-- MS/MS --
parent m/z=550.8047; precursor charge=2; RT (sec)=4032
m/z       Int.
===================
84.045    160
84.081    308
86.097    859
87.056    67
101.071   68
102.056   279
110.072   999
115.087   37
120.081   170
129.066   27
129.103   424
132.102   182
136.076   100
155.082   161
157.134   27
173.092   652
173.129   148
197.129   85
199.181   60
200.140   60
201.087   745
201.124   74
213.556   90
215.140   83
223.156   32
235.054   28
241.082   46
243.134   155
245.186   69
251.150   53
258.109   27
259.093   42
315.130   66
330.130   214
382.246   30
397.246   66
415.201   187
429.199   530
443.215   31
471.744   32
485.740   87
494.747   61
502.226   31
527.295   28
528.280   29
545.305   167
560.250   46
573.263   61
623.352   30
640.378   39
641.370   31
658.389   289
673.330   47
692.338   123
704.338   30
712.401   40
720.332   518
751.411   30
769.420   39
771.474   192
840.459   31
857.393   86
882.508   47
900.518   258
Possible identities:
1) AEEILRQEL (prob. 99%)
Share of listed intensity explained: 47%; Bonds covered: 7 of 8; Organism: Homo sapiens; Stretches of unproven order: A1-E2
What each peak is: 132.10 (y(1)); 545.31 (y(4)); 658.39 (y(5)); 771.47 (y(6)); 900.52 (y(7)); 201.09 (b(2)); 330.13 (b(3)); 443.22 (b(4)); 712.40 (b(6)); 840.46 (b(7)); 243.13 (y(2)-H2O); 527.30 (y(4)-H2O); 528.28 (y(4)-NH3); 640.38 (y(5)-H2O); 882.51 (y(7)-H2O); 173.09 (a(2)); 241.08 (EE-H2O internal); 258.11 (QE internal); 259.09 (EE internal); 84.05 (immonium E-H2O); 86.10 (immonium L/I); 101.07 (immonium Q); 102.06 (immonium E)

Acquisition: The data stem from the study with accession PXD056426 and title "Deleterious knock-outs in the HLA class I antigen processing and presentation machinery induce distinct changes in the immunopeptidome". This one is from Homo sapiens. Experimental condition: strain: HAP1; material: cultured cells; extract: HLA class I immunopeptides (W6/32 immunoprecipitation). A protease was not used on the sample before the peptides were measured. Run on Q Exactive HF, fragmented with HCD.